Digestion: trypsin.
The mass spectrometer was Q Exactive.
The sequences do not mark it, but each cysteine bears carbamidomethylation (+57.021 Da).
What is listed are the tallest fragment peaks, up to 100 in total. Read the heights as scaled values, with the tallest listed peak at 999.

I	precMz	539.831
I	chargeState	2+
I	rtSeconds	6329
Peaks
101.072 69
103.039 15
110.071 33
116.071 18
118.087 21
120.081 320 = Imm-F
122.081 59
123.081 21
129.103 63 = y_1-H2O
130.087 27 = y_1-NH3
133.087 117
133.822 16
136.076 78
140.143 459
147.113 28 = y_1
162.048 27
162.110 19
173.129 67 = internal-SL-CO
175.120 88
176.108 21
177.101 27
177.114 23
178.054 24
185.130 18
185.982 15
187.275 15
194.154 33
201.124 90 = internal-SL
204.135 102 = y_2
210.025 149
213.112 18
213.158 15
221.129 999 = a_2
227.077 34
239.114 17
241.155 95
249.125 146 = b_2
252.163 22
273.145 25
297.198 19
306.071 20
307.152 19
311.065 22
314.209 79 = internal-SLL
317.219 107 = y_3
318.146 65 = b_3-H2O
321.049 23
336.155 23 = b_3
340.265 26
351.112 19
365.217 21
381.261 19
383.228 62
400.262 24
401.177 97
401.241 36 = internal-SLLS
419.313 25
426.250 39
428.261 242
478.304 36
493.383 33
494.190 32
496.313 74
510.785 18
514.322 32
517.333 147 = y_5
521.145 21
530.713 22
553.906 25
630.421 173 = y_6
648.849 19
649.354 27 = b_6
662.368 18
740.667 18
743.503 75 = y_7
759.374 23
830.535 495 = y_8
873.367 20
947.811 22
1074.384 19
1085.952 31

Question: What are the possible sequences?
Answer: {"TFSLLSLLGK": 0.99}

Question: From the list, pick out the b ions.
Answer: b2, b3 and b6.

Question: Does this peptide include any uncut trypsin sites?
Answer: The peptide contains none.